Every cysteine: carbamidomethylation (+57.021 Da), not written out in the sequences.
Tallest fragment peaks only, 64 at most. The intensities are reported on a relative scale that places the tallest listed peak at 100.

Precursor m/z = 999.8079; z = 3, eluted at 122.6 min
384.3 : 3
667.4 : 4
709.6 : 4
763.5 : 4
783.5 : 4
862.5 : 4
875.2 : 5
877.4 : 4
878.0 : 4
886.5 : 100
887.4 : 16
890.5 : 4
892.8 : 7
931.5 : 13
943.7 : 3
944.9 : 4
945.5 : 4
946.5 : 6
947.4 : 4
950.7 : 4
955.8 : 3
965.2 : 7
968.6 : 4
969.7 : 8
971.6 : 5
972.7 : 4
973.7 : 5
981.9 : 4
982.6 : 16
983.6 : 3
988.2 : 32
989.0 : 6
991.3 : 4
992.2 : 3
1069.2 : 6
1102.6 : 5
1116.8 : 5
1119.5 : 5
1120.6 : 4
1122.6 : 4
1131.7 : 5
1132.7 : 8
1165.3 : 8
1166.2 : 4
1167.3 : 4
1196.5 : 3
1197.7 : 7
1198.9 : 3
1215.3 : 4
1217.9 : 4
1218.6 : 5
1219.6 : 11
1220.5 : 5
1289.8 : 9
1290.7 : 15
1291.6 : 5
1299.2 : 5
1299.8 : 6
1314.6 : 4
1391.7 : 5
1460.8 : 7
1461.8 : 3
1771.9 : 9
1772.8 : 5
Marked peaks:
667.4 → y12²⁺
763.5 → y7
862.5 → y8
890.5 → y17²⁺
988.2 → b9
991.3 → y9
992.2 → y9 13C
1119.5 → y10
1120.6 → y10 13C
1218.6 → b11
1289.8 → b24²⁺
Proposed peptides: {"CPVLQGYGLTETCGAGTIQEVDDLSTGR": 0.90}
Mods: only the fixed ones; Formula: C124H201N35O47S2; Share of listed intensity explained: 16%; Cleavages seen: 8 of 27; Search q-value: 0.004; Residues whose order the peaks leave open: C1-L9, T10-E11, T12-G16, T17-I18, D22-L24, S25-R28

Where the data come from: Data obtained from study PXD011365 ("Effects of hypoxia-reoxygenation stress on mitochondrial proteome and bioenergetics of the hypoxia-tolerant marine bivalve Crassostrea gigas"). Biological source: Magallana gigas. Cleavage enzyme: trypsin. Fragmentation was done with CID. Expect fragment mass errors of up to 0.5 m/z.